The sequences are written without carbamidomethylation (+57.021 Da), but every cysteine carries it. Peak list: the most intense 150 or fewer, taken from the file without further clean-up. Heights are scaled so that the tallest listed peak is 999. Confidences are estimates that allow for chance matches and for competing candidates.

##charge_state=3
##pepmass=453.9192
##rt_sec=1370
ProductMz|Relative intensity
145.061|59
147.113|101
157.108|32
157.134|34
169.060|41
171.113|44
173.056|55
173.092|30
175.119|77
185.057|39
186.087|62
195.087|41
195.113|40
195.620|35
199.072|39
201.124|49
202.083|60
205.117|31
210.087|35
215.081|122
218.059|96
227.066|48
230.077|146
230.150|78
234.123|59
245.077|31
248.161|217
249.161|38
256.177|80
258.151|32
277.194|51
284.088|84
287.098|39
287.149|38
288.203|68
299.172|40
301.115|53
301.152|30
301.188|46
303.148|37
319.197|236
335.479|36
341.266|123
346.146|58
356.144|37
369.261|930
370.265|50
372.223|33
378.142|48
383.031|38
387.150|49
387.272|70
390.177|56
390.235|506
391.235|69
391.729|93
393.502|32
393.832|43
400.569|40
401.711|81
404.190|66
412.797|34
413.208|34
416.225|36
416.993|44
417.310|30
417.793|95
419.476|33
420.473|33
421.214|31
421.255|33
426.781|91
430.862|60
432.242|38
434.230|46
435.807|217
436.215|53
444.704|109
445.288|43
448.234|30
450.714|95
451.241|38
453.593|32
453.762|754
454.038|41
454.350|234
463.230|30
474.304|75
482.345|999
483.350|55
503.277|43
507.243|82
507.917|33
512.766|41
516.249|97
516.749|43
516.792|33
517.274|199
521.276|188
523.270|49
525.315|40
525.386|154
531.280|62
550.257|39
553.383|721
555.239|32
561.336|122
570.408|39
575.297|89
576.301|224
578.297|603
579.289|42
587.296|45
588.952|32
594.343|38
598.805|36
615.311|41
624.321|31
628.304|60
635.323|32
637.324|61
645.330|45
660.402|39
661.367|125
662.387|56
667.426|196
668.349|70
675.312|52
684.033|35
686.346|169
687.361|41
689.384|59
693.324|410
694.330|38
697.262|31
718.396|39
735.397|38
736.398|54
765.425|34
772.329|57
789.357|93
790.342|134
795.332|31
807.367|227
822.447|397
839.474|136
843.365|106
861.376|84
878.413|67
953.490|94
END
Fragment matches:
- y1 +K, 147.113
- y2 +T, 248.161
- y3 +A, 319.197
- y4 +A, 390.235
- y4^2, 195.620
- y5 +M, 521.276
- y6 +G, 578.297
- y7 +N[Deamidated], 693.324
- y8 +N, 807.367
- y8^2, 404.190
- b2 +RV, 256.177
- b3 +L, 369.261
- b4 +I, 482.345
- b5 +A, 553.383
- b5^2, 277.194
- b6 +N, 667.426
- b7^2 +N[Deamidated], 391.729
- b8 +G, 839.474
- y2-18, 230.150
- y3-18, 301.188
- y4-18, 372.223
- y7-18, 675.312
- y8-18, 789.357
- y8-17, 790.342
- y9-17, 861.376
- b7-17, 765.425
- b8-17, 822.447
- b9-17, 953.490
- b10-17^2, 512.766
- b12-17^2, 598.805
- a3, 341.266
- a4, 454.350
- a5, 525.386
- N[Deamidated]G-28 internal, 145.061
- N[Deamidated]G internal, 173.056
- AT internal, 173.092
- AN internal, 186.087
- NN[Deamidated]-28 internal, 202.083
- NN[Deamidated] internal, 230.077
- NN[Deamidated]G internal, 287.098
- IAN internal, 299.172
- ANN[Deamidated] internal, 301.115
- b3+i, 370.265
- y4+i, 391.235
- b4+i, 483.350
- y7+i, 694.330
Rank 1: RVLIANN[Deamidated]GMAATK
Confidence in the match: secure, 99%
PTMs: deamidation on N7
Formula: C57H102N18O18S
Calculated monoisotopic mass: 1358.7340 Da
Intensity explained: 55%
Cleavages seen: 11 of 12
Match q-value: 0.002
Protein: Acetyl-CoA carboxylase ACC1 (ACC1, S8FE00)
Organism: Toxoplasma gondii

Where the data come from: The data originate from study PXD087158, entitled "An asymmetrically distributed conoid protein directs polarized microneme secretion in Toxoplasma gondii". Organism of origin: Toxoplasma gondii ME49. Proximity-labelling proteomics in Toxoplasma gondii to map protein neighbourhoods of the inner conoid. CF5-TurboID samples were compared with cytosolic TurboID controls, and N- and C-terminal ICAT TurboID fusions were compared with matching controls, with two to three biological replicates each. Sample details: extract: streptavidin enrichment of biotinylated proteins, in-gel tryptic digest. Protein digestion was performed with trypsin.